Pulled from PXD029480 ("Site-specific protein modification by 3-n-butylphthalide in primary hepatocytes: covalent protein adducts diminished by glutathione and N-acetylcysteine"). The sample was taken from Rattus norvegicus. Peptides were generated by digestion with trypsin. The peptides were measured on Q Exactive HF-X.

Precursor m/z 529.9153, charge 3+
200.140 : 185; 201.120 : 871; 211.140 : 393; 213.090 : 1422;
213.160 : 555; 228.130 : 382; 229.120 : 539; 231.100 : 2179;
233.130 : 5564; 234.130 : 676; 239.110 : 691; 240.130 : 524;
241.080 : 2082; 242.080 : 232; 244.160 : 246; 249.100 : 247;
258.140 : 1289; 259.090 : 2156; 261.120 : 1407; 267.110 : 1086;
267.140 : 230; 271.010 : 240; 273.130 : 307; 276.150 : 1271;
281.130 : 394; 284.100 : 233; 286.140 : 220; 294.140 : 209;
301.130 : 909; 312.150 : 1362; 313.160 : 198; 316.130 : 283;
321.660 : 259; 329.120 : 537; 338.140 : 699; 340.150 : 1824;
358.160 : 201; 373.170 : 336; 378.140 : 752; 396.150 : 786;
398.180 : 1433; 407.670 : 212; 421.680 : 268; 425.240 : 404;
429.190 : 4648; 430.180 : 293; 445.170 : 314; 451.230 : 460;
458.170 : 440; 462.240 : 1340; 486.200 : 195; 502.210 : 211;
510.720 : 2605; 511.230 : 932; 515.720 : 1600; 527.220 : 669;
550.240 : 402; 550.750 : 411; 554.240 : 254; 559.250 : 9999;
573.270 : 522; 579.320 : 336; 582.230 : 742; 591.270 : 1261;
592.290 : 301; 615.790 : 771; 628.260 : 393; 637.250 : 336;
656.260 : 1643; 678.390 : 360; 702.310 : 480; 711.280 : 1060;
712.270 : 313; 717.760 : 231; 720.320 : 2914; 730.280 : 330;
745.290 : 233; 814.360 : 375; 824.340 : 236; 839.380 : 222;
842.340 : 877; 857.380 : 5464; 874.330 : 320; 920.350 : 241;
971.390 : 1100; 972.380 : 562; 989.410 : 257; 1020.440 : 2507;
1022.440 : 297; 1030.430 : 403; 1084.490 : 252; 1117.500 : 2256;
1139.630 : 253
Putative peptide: EEVIPYHEEWEK
How sure: almost certain
Calculated mass: 1586.7253 Da | Error: -0.8 ppm | Cleavages seen: 9 of 11 | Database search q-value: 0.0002 | Source protein: Long-chain specific acyl-CoA dehydrogenase, mitochondrial (Acadl, P15650) | Protein positions: 70-81 | Organism: Rattus norvegicus | Peptide ends: one end was not made by the enzyme | Order taken from the database: E11-K12
Fragment ions:
y2: 276.150
y3: 462.240
y4: 591.270
y5: 720.320
y6: 857.380
y6++: 429.190
y7: 1020.440
y7++: 510.720
y8: 1117.500
y8++: 559.250
y9++: 615.790
b2: 259.090
b3: 358.160
y2-H2O: 258.140
y4-H2O: 573.270
y5-H2O: 702.310
y6-H2O: 839.380
y7-NH3++: 502.210
y8-H2O++: 550.240
b2-H2O: 241.080
b3-H2O: 340.150
a2: 231.100
internal VI: 213.160
internal EV: 229.120
internal HE-H2O: 249.100
internal HE: 267.110
internal YH: 301.130
internal EW: 316.130
internal HEE-H2O: 378.140
internal HEE: 396.150
internal PYH: 398.180
internal EEW: 445.170
internal PYHE: 527.220
internal HEEW: 582.230
internal PYHEEW: 842.340